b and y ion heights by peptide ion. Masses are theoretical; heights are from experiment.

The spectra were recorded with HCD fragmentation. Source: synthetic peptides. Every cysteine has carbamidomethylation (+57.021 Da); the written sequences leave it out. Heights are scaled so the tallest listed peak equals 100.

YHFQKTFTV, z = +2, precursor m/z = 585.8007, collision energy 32
    (301.130 m/z, 100.0) "b2"
    (504.269 m/z, 36.0) "y8++"
    (870.472 m/z, 26.0) "y7"
    (219.134 m/z, 22.0) "y2"
    (448.198 m/z, 20.0) "b3"
    (110.071 m/z, 14.0) "imm(H)"
    (595.345 m/z, 11.0) "y5"
    (576.257 m/z, 7.0) "b4"
    (723.404 m/z, 7.0) "y6"
    (805.399 m/z, 6.0) "b6"
    (704.352 m/z, 4.0) "b5"
    (118.086 m/z, 3.0) "y1"
    (476.737 m/z, 3.0) "b7++"
    (527.261 m/z, 3.0) "b8++"
    (952.468 m/z, 3.0) "b7"
    (403.203 m/z, 2.0) "b6++"

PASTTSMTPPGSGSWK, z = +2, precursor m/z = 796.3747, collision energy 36
    (815.405 m/z, 100.0) "y8"
    (718.352 m/z, 25.0) "y7"
    (169.097 m/z, 22.0) "b2"
    (916.452 m/z, 17.0) "y9"
    (256.129 m/z, 16.0) "b3"
    (621.299 m/z, 8.0) "y6"
    (1134.525 m/z, 8.0) "y11"
    (564.278 m/z, 6.0) "y5"
    (333.192 m/z, 5.0) "y2"
    (1235.573 m/z, 5.0) "y12"
    (357.177 m/z, 4.0) "b4"
    (477.246 m/z, 4.0) "y4"
    (1047.493 m/z, 4.0) "y10"
    (147.113 m/z, 3.0) "y1"
    (420.224 m/z, 3.0) "y3"
    (458.225 m/z, 2.0) "b5"
    (545.257 m/z, 2.0) "b6"
    (1423.652 m/z, 2.0) "y14"

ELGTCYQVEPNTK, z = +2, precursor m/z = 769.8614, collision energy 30
    (459.256 m/z, 100.0) "y4"
    (978.489 m/z, 37.0) "y8"
    (588.299 m/z, 29.0) "y5"
    (687.367 m/z, 25.0) "y6"
    (1138.520 m/z, 22.0) "y9"
    (815.426 m/z, 20.0) "y7"
    (1296.589 m/z, 20.0) "y11"
    (248.160 m/z, 9.0) "y2"
    (243.134 m/z, 7.0) "b2"
    (362.203 m/z, 6.0) "y3"
    (569.763 m/z, 6.0) "y9++"
    (1239.567 m/z, 5.0) "y10"
    (147.113 m/z, 2.0) "y1"
    (300.155 m/z, 1.0) "b3"
    (401.203 m/z, 1.0) "b4"
    (705.340 m/z, 1.0) "y12++"
    (852.356 m/z, 1.0) "b7"
    (951.424 m/z, 1.0) "b8"
    (1080.467 m/z, 1.0) "b9"

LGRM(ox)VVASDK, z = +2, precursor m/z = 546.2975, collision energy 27
    (945.482 m/z, 100.0) "b9"
    (147.113 m/z, 91.0) "y1"
    (743.423 m/z, 61.0) "b7"
    (262.140 m/z, 56.0) "y2"
    (349.172 m/z, 56.0) "y3"
    (830.455 m/z, 51.0) "b8"
    (420.209 m/z, 48.0) "y4"
    (672.386 m/z, 45.0) "b6"
    (473.245 m/z, 23.0) "b9++"
    (573.318 m/z, 11.0) "b5"
    (327.214 m/z, 10.0) "b3"
    (489.755 m/z, 9.0) "y9++"
    (519.277 m/z, 9.0) "y5"

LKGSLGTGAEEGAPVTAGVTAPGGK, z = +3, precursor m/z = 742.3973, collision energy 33
    (358.208 m/z, 100.0) "y4"
    (858.468 m/z, 45.0) "y10"
    (686.383 m/z, 43.0) "y8"
    (530.293 m/z, 27.0) "y6"
    (1171.595 m/z, 25.0) "b13"
    (757.420 m/z, 23.0) "y9"
    (1054.589 m/z, 22.0) "y12"
    (429.246 m/z, 20.0) "y5"
    (527.798 m/z, 12.0) "y12++"
    (629.362 m/z, 8.0) "y7"
    (914.494 m/z, 8.0) "b10"
    (957.536 m/z, 8.0) "y11"
    (1100.558 m/z, 7.0) "b12"
    (261.156 m/z, 6.0) "y3"
    (785.452 m/z, 6.0) "b9"
    (204.134 m/z, 5.0) "y2"
    (147.113 m/z, 4.0) "y1"
    (242.186 m/z, 3.0) "b2"
    (522.272 m/z, 3.0) "b11++"
    (657.393 m/z, 3.0) "b7"
    (386.240 m/z, 2.0) "b4"
    (499.324 m/z, 2.0) "b5"
    (550.783 m/z, 2.0) "b12++"
    (556.345 m/z, 2.0) "b6"
    (714.414 m/z, 2.0) "b8"
    (1043.537 m/z, 2.0) "b11"
    (457.751 m/z, 1.0) "b10++"
    (586.301 m/z, 1.0) "b13++"
    (634.828 m/z, 1.0) "b14++"
    (734.886 m/z, 1.0) "b16++"
    (1182.648 m/z, 1.0) "y14"
    (1367.717 m/z, 1.0) "b15"

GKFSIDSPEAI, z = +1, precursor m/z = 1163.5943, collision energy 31
    (735.367 m/z, 100.0) "b7"
    (429.234 m/z, 87.0) "y4"
    (648.335 m/z, 86.0) "b6"
    (1032.500 m/z, 66.0) "b10"
    (533.308 m/z, 56.0) "b5"
    (420.224 m/z, 49.0) "b4"
    (186.124 m/z, 39.0) "b2"
    (516.266 m/z, 36.0) "y5"
    (961.463 m/z, 33.0) "b9"
    (333.192 m/z, 24.0) "b3"
    (631.293 m/z, 11.0) "y6"
    (832.420 m/z, 11.0) "b8"

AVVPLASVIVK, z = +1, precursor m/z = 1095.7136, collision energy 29
    (826.540 m/z, 100.0) "y8"
    (850.540 m/z, 74.0) "b9"
    (737.456 m/z, 63.0) "b8"
    (638.387 m/z, 45.0) "b7"
    (551.355 m/z, 34.0) "b6"
    (545.366 m/z, 27.0) "y5"
    (949.608 m/z, 23.0) "b10"
    (616.403 m/z, 18.0) "y6"
    (458.334 m/z, 16.0) "y4"
    (359.265 m/z, 15.0) "y3"
    (925.608 m/z, 15.0) "y9"
    (480.318 m/z, 13.0) "b5"

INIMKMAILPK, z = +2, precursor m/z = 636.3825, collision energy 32
    (244.166 m/z, 100.0) "y2"
    (228.134 m/z, 68.0) "b2"
    (931.547 m/z, 35.0) "y8"
    (341.218 m/z, 27.0) "b3"
    (579.841 m/z, 27.0) "y10++"
    (915.515 m/z, 27.0) "b8"
    (800.506 m/z, 23.0) "y7"
    (147.113 m/z, 22.0) "y1"
    (802.431 m/z, 21.0) "b7"
    (357.250 m/z, 19.0) "y3"
    (672.411 m/z, 16.0) "y6"
    (1028.599 m/z, 13.0) "b9"
    (472.259 m/z, 10.0) "b4"
    (522.819 m/z, 9.0) "y9++"
    (541.371 m/z, 7.0) "y5"
    (466.277 m/z, 5.0) "y8++"
    (470.334 m/z, 5.0) "y4"